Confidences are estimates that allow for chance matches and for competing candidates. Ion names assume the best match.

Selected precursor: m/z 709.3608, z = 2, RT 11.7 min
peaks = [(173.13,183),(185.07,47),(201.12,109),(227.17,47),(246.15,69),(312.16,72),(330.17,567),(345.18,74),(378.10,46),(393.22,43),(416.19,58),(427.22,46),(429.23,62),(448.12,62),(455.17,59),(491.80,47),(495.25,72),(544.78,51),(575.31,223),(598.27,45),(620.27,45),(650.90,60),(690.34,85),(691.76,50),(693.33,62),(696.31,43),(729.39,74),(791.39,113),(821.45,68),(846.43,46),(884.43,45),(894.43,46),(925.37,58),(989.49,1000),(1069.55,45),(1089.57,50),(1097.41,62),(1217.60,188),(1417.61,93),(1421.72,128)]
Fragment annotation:
* 173.13 = a2
* 201.12 = b2
* 246.15 = y2
* 312.16 = b3-18
* 330.17 = b3
* 427.22 = int EVPT
* 429.23 = b4
* 495.25 = y9^2+
* 544.78 = y10^2+
* 575.31 = y5
* 690.34 = y6
* 791.39 = y7
* 989.49 = y9
* 1217.60 = y11
Plausible peptides:
  TVEVPTTDVETAR (confidence 99%)
Calculated mass: 1416.7096 Da
Error: -1.8 ppm
Matched intensity: 65%
Backbone bonds with an ion: 7 of 12
From protein: Uncharacterized protein (VNG_0359C, Q9HS84)
Location: 168-180
Taxon: Halobacterium salinarum
Measured neutral mass: 1416.707 Da

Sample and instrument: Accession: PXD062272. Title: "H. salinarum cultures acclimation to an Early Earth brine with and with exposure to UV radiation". Biological source: Halobacterium salinarum NRC-1. The study tests whether acclimation of Halobacterium salinarum to Early Earth and Mars analogue brines changes cell envelope composition and affects how well envelope proteins survive UV irradiation in brine. Cell envelope extracts from control and brine-acclimated cultures were incubated in a chaotropic brine (E2), with or without UV exposure, and their proteins were profiled by LC-MS/MS. The sample: strain: NRC-1; material: cell envelope extract; extract: cell envelope proteins, tryptic digest. Proteins were cut into peptides with trypsin. What were the spectra measured on? maXis.